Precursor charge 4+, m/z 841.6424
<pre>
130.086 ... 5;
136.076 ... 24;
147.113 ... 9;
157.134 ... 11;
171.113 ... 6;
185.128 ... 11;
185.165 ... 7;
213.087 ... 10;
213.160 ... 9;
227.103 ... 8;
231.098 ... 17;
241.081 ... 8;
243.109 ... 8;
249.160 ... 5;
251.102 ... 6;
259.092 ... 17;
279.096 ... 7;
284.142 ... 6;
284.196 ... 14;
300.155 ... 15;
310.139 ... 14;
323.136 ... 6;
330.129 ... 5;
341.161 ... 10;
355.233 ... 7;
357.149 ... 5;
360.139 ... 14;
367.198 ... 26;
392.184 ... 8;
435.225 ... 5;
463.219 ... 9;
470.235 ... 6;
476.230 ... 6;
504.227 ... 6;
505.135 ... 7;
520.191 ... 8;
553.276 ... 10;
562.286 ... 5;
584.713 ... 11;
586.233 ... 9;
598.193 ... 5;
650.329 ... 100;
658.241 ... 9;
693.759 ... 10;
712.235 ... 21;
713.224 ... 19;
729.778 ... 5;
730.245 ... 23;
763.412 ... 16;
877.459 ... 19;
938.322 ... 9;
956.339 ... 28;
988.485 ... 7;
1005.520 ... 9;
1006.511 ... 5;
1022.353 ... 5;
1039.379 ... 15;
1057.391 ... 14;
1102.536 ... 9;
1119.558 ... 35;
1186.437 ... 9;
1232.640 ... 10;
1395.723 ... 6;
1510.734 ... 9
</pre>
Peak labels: [(147.113, "y1 +K"), (367.198, "y3 +GY"), (553.276, "y4 +W"), (650.329, "y5 +P"), (763.412, "y6 +L"), (877.459, "y7 +N"), (1005.520, "y8 +Q"), (1119.558, "y9 +N"), (1232.640, "y10 +I"), (1395.723, "y11 +Y"), (1510.734, "y12 +D"), (730.245, "b6"), (956.339, "b8 +PE"), (1057.391, "b9 +T"), (1186.437, "b10 +E"), (130.086, "y1-NH3"), (988.485, "y8-NH3"), (1102.536, "y9-NH3"), (323.136, "b3-NH3"), (598.193, "b5-NH3"), (712.235, "b6-H2O"), (713.224, "b6-NH3"), (938.322, "b8-H2O"), (1039.379, "b9-H2O"), (157.134, "int. AL-CO"), (171.113, "int. VA"), (185.128, "int. AL"), (185.165, "int. LV-CO"), (213.087, "int. DP"), (213.160, "int. LV"), (227.103, "int. PE"), (231.098, "int. ET"), (241.081, "int. EE-H2O"), (243.109, "int. NQ"), (251.102, "int. DY-CO"), (259.092, "int. EE"), (279.096, "int. DY"), (284.142, "int. PW"), (284.196, "int. ALV"), (300.155, "int. AID"), (330.129, "int. EEA"), (341.161, "int. PWG"), (355.233, "int. AALV"), (357.149, "int. NQN"), (360.139, "int. ETE"), (392.184, "int. IDY"), (463.219, "int. AIDY"), (470.235, "int. INQN"), (504.227, "int. PWGY"), (505.135, "int. NC[Carbamidomethyl]DD"), (586.233, "int. PETEE"), (136.076, "immonium Y")]
Best match: QPNC[Carbamidomethyl]DDPETEEAALVAIDYINQNLPWGYK - near certain, 99%
Mods: carbamidomethylation on C4; Molecular formula: C148H219N37O51S; Mass error: +0.1 ppm; Matched intensity: 89%; Protein's organism: Homo sapiens

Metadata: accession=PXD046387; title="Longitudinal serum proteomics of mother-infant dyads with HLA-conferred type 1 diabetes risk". The biological material was derived from Homo sapiens. Sample details: material: serum; clinical group: HLA-conferred type 1 diabetes risk; time: time of delivery. Digestion enzyme: trypsin. Recorded with HCD fragmentation (instrument: Q Exactive HF).